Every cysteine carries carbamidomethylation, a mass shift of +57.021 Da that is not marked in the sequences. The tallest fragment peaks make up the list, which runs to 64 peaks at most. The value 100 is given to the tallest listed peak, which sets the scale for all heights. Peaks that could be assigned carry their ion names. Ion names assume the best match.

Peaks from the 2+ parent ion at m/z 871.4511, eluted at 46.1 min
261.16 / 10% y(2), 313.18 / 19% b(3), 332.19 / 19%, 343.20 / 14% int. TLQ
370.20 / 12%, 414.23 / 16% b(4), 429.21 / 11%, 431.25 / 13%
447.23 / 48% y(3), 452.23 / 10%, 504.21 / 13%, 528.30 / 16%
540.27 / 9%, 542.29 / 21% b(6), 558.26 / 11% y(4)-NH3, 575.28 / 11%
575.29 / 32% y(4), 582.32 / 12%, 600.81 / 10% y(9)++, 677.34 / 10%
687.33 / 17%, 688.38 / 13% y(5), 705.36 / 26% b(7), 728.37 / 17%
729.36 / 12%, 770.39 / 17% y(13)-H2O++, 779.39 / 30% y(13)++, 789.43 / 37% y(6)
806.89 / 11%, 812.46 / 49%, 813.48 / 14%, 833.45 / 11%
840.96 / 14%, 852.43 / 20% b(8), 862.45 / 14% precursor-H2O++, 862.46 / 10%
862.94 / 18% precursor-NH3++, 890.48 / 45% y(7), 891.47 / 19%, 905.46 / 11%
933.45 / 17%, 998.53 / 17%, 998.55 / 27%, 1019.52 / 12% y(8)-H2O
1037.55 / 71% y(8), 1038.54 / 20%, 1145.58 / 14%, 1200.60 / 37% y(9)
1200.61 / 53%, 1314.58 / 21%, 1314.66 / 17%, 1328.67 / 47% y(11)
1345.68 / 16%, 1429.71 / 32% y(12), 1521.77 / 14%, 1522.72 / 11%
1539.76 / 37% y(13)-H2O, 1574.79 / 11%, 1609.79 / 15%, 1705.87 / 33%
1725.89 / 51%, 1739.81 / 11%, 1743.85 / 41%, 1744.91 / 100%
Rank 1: IAQTGAYFTTLQWNK
P(correct): 0.99
Runners-up: none in contention
Modifications: none; Molecular formula: C81H120N20O23; Precursor error: +2.4 ppm; Share of listed intensity explained: 44%; Bond coverage: 11 of 14; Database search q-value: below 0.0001; Protein match: T9SS C-terminal target domain-containing protein (D1632_11065, A0A3M7LF51); Measured neutral mass: 1740.888 Da; Residues whose order the peaks leave open: I1-A2, G5-A6, N14-K15

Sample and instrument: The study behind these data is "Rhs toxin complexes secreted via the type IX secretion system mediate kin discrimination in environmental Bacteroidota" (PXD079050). This one is from Chryseobacterium nematophagum. Conditions of this sample: material: culture supernatant (secreted proteins); genotype: wild type; time: overnight culture; extract: TCA precipitation. The protease used was trypsin. The measurements were made on timsTOF HT.